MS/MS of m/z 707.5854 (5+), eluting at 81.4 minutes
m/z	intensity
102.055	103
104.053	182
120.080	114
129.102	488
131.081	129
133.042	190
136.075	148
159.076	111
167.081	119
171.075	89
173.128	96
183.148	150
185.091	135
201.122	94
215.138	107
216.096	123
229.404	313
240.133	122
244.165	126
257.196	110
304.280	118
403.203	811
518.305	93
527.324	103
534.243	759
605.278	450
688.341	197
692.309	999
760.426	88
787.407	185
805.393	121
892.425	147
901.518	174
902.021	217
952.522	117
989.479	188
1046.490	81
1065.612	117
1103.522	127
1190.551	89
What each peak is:
- 403.20: y4
- 534.24: y5 +M
- 605.28: y6 +A
- 692.31: y7 +S
- 805.39: y8 +L
- 892.43: y9 +S
- 989.48: y10 +P
- 1046.49: y11 +G
- 1103.52: y12 +G
- 1190.55: y13 +S
- 257.20: b2 +KK
- 129.10: b2(2+)
- 901.52: b17(2+)
- 1065.61: b21(2+)
- 131.08: int. SA-CO
- 159.08: int. SA
- 167.08: int. PS-H2O
- 173.13: int. SL-CO
- 185.09: int. PS
- 201.12: int. SL
- 215.14: int. IT
- 216.10: int. GSA
- 104.05: imm. M
- 120.08: imm. F
- 902.02: b17(2+) M+1
Proposed sequence: KKPLFITTDSSKLVSGVLGSALTSGGPSLSAMGNGR (90%)
Modified residues: none | Chemical formula: C153H261N43O50S | Theoretical neutral mass: 3532.8923 Da | Intensity explained: 74% | Cleavages seen: 13 of 35 | Protein match: Lysine-specific demethylase 3B (KDM3B, Q7LBC6) | Residues whose order the peaks leave open: P3-V17, L18-A21, L22-T23, G33-R36

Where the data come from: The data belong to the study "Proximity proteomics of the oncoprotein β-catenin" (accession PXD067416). The sample was prepared from Homo sapiens. The sample: strain: HEK293T; material: cells, streptavidin pull-down of biotinylated proteins; treatment: biotin; dose: 500 µM biotin; time: 0.5 h biotin labelling; medium: DMEM with 10% fetal bovine serum. The proteins had been digested by trypsin. Instrument: LTQ Orbitrap Velos; fragmentation: HCD.